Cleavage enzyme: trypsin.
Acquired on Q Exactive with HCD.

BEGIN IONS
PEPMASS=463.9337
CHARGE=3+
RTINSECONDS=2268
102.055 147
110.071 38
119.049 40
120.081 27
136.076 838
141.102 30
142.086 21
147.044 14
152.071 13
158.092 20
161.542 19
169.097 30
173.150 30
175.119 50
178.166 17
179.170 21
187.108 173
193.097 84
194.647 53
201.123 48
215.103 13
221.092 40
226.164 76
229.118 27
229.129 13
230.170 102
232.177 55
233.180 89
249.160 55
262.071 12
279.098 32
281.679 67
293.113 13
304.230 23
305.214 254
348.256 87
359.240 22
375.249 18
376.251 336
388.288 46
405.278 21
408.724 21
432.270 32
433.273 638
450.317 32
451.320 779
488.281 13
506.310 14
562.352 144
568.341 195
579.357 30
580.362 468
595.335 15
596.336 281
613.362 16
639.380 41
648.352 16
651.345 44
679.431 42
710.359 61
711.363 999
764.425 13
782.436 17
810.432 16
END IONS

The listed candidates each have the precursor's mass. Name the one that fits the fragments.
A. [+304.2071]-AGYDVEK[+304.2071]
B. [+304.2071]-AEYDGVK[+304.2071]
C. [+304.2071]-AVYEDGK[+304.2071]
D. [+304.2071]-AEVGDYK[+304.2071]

Answer: A
Ion matches (b and y): 9 for A, 3 for B, 3 for C and 3 for D.

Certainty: 0.99
Fragment annotation: y1 (451.320), y1^2 (226.164), y2 (580.362), y3 (679.431), b1 (376.251), b2 (433.273), b3 (596.336), b4 (711.363), b5 (810.432), y2-H2O (562.352), y2-H2O^2 (281.679), a1 (348.256), a2 (405.278), a3 (568.341), a5 (782.436), int(DV-CO) (187.108), int(GY-CO) (193.097), int(VE-CO) (201.123), int(DV) (215.103), int(GY) (221.092), int(VE) (229.118), int(YD) (279.098), imm(E) (102.055), imm(Y) (136.076), intact tag (305.214)